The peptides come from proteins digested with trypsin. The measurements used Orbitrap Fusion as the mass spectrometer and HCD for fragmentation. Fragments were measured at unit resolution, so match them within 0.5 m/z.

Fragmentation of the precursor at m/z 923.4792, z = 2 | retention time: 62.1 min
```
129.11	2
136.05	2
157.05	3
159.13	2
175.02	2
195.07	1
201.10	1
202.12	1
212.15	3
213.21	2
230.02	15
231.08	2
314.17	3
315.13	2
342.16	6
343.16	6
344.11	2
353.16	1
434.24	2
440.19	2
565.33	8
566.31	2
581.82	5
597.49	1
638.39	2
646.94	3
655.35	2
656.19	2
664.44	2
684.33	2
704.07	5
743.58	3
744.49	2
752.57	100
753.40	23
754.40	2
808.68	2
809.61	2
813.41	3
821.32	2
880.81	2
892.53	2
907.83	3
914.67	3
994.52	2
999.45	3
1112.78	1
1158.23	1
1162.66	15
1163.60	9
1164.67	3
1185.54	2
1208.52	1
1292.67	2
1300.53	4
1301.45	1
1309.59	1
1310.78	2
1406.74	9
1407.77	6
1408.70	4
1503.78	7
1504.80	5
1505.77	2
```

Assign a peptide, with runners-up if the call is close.
DNLPPFPASVKDGYAVR
Probability correct: 0.99

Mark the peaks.
ion	m/z
imm(Y)	136.05
y1-H2O	157.05
y1	175.02
a2	202.12
b2-H2O	212.15
b2	230.02
b3	343.16
b4	440.19
y5	565.33
y5+i	566.31
y11^2	581.82
y12^2	655.35
b6	684.33
y13^2	704.07
y14^2	752.57
precursor-H2O^2	914.67
y9	994.52
y11	1162.66
y11+i	1163.60
y13	1406.74
y13+i	1407.77
y14	1503.78
y14+i	1504.80

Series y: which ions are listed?
y1, y5, y9, y11, y12, y13 and y14.

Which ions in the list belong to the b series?
b2, b3, b4 and b6.

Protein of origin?
Gephyrin (Gphn, Q8BUV3), residues 396 to 412.

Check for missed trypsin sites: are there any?
After K11; 1 in total.